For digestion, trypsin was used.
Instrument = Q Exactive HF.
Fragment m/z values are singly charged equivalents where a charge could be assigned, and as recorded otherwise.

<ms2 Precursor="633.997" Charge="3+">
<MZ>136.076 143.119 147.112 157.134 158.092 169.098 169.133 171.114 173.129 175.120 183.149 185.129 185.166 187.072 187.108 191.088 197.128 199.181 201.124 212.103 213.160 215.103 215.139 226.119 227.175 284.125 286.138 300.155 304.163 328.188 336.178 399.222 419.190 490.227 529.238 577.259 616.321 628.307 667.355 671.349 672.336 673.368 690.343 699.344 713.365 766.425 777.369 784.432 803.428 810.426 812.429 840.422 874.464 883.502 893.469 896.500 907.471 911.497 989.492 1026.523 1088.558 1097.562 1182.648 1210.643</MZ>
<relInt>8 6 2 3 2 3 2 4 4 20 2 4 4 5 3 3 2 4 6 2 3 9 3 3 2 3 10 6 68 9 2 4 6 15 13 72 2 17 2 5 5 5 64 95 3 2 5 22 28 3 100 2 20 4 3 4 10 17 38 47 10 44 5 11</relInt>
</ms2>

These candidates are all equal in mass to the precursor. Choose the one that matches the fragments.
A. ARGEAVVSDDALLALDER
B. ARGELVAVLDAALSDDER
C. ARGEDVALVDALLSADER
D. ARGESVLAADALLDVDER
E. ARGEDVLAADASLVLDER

Selected: C, ARGEDVALVDALLSADER. A count of matched b and y ions gives 3 for A, 3 for B, 18 for C, 4 for D and 7 for E.

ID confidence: 99%
Fragment ions:
175.120: y1
304.163: y2
419.190: y3
490.227: y4
577.259: y5
690.343: y6
803.428: y7
874.464: y8
989.492: y9
1088.558: y10
529.238: b5
628.307: b6
699.344: b7
812.429: b8
911.497: b9
1026.523: b10
1097.562: b11
1210.643: b12
158.092: y1-17
672.336: y6-18
671.349: a7
784.432: a8
883.502: a9
1182.648: a12
143.119: int. VA-28
157.134: int. AL-28
171.114: int. VA
173.129: int. LS-28
185.129: int. AL
185.166: int. LV-28
187.072: int. GE
187.108: int. DV-28
199.181: int. LL-28
201.124: int. LS
213.160: int. LV
215.103: int. DV
227.175: int. LL
286.138: int. DVA
300.155: int. DAL
328.188: int. LVD
399.222: int. DVAL